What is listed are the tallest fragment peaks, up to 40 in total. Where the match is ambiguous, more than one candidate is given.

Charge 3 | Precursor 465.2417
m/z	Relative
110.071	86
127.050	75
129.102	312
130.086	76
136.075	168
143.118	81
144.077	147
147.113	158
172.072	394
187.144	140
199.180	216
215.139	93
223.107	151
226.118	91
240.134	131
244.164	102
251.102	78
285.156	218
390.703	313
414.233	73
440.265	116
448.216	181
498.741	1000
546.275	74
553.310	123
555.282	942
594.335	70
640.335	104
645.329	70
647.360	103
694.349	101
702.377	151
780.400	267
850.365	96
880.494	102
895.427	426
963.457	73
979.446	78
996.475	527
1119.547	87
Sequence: NGIITDGERYQK
Est. probability: 0.99
PTMs: none
Calculated mass: 1392.6997 Da
Error: +2.5 ppm
Bonds covered: 9 of 11
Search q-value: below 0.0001
Taxon: Akkermansia muciniphila
Observed mass: 1392.703 Da
Ion assignments:
| m/z | ion |
|---|---|
| 498.741 | y8^2 |
| 555.282 | y9^2 |
| 996.475 | y8 |
| 895.427 | y7 |
| 172.072 | b2 |
| 390.703 | y6^2 |
| 129.102 | y1-H2O |
| 780.400 | y6 |
| 285.156 | b3 |
| 448.216 | y7^2 |
| 136.075 | Y immonium |
| 147.113 | y1 |
| 144.077 | a2 |
| 187.144 | int. IT-CO |
| 640.335 | y11^2 |
| 215.139 | int. IT |
| 1119.547 | b10 |
| 979.446 | y8-NH3 |
| 130.086 | y1-NH3 |
| 546.275 | y9-H2O^2 |
| 594.335 | y4 |

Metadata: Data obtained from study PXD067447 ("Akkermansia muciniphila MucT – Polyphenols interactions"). Sample origin: Akkermansia muciniphila ATCC BAA-835. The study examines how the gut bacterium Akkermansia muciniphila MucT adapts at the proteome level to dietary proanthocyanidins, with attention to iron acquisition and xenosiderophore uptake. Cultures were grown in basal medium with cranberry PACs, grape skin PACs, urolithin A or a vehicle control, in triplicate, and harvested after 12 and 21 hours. Experimental condition: strain: MucT (ATCC BAA-835); material: cells; medium: basal medium; treatment: vehicle control; time: 21 h. Cleaved with trypsin. Spectra from Orbitrap Exploris 480, fragmentation method HCD.